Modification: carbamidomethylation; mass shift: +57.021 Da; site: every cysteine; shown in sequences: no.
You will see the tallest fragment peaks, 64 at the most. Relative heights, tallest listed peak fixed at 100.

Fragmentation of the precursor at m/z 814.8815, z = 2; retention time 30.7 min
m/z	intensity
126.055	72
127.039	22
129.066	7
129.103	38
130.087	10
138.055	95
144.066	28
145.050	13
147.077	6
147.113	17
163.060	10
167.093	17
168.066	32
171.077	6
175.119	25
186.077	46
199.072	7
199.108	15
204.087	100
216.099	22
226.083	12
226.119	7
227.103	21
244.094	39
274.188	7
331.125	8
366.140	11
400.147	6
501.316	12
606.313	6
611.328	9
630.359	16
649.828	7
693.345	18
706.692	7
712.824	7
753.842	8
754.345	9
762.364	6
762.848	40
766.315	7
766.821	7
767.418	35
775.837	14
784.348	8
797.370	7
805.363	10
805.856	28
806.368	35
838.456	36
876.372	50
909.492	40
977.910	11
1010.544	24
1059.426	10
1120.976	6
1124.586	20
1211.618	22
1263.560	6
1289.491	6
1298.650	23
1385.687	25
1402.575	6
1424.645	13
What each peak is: {"175.119": "y_1", "274.188": "y_2", "501.316": "y_4", "630.359": "y_5", "767.418": "y_6", "838.456": "y_7", "909.492": "y_8", "1010.544": "y_9", "1124.586": "y_10", "1211.618": "y_11", "606.313": "y_11++", "1298.650": "y_12", "649.828": "y_12++", "1385.687": "y_13", "693.345": "y_13++", "244.094": "b_2", "331.125": "b_3", "226.083": "b_2-H2O", "400.147": "b_4-H2O", "216.099": "a_2", "806.368": "prec-NH3++"}
Peptide call: NESSSNTAAHEQVVR, very strong
PTMs: none | Theoretical neutral mass: 1627.7550 Da | Precursor error: -4.0 ppm | Bond coverage: 12 of 14 | Order not shown by the fragments: N1-E2, Q12-V13

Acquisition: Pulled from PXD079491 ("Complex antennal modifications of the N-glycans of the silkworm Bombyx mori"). Taxonomy: Bombyx mori. The study characterises the N-glycome and N-glycoproteome of the silkworm Bombyx mori larvae and pupae, including virus-susceptible and virus-resistant strains, and finds glucuronylated and phosphorylcholine-modified glycans. The deposited run is a HILIC-enriched tryptic glycopeptide sample used to identify which proteins carry these glycans. Experimental condition: extract: HILIC glycopeptide enrichment, trypsin in-solution digest. Proteins were digested with trypsin. Spectra from Q Exactive HF, fragmentation method HCD.